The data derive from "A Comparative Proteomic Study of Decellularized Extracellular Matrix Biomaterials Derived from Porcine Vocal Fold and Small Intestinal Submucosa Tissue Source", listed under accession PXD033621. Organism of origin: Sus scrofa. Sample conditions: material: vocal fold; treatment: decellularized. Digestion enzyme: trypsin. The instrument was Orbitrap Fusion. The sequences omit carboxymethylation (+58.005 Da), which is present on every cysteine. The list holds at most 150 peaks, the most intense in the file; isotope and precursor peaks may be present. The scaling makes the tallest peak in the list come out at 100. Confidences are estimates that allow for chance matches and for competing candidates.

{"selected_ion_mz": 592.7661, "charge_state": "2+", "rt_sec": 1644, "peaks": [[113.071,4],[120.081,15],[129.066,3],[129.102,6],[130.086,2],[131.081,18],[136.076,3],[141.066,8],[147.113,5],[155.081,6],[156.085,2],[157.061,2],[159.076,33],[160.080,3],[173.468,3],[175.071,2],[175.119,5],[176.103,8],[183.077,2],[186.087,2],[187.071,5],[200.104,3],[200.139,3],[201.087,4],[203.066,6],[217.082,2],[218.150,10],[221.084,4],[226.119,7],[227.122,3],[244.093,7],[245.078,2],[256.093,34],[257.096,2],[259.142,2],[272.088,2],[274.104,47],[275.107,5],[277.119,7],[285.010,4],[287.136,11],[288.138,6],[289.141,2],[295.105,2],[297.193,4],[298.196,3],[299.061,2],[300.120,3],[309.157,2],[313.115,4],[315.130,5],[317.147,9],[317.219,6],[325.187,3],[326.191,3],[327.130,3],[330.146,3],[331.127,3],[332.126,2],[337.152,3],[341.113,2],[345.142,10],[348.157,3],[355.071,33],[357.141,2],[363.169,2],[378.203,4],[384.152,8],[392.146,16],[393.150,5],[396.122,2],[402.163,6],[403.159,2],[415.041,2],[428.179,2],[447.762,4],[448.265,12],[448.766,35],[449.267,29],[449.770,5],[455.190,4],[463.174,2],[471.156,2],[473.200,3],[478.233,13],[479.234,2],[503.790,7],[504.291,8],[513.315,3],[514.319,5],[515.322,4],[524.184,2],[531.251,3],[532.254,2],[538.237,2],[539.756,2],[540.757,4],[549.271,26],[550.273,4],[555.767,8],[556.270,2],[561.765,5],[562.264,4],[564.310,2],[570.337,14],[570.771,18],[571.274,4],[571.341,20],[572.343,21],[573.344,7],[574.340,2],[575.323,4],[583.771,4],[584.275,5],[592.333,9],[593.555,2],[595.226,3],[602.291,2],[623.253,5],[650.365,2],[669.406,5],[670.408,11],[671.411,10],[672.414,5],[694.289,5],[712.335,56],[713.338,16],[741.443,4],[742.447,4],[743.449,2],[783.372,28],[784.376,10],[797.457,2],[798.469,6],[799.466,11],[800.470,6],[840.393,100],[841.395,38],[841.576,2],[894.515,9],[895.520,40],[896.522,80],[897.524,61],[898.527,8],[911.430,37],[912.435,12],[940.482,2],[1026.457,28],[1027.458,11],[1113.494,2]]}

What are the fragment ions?
147.11 y1 +K, 218.15 y2 +A, 317.22 y3 +V, 478.23 y4 +C, 549.27 y5 +A, 712.34 y6 +Y, 783.37 y7 +A, 840.39 y8 +G, 911.43 y9 +A, 1026.46 y10 +D, 1113.49 y11 +S, 159.08 b2 +AS, 274.10 b3 +D, 345.14 b4 +A, 402.16 b5 +G, 473.20 b6 +A, 129.10 y1-H2O, 130.09 y1-NH3, 200.14 y2-H2O, 348.16 y6-NH3^2, 141.07 b2-H2O, 256.09 b3-H2O, 327.13 b4-H2O, 384.15 b5-H2O, 455.19 b6-H2O, 131.08 a2, 317.15 a4, 129.07 AG internal, 175.07 SD-CO internal, 187.07 DA internal, 200.10 AGA internal, 203.07 SD internal, 244.09 DAG internal, 315.13 DAGA internal, 331.13 SDAG internal, 332.13 ACV internal, 363.17 AGAY internal, 396.12 YAC internal, 136.08 imm. Y, 160.08 b2+i, 257.10 b3-H2O+i, 275.11 b3+i, 479.23 y4+i, 550.27 y5+i, 713.34 y6+i, 784.38 y7+i, 841.40 y8+i, 912.44 y9+i, 1027.46 y10+i

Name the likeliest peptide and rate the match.
#1 ASDAGAYACVAK - very high

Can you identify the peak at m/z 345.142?
m/z 345.142 is labelled b4, which refers to the first 4 residues (ASDA), charge 1+.

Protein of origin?
Myotilin (MYOT, A0A8D1LJR6), residues 453 to 464; the same sequence is also encoded elsewhere (other genes: 6).

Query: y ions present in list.
y1, y2, y3, y4, y5, y6, y7, y8, y9, y10 and y11.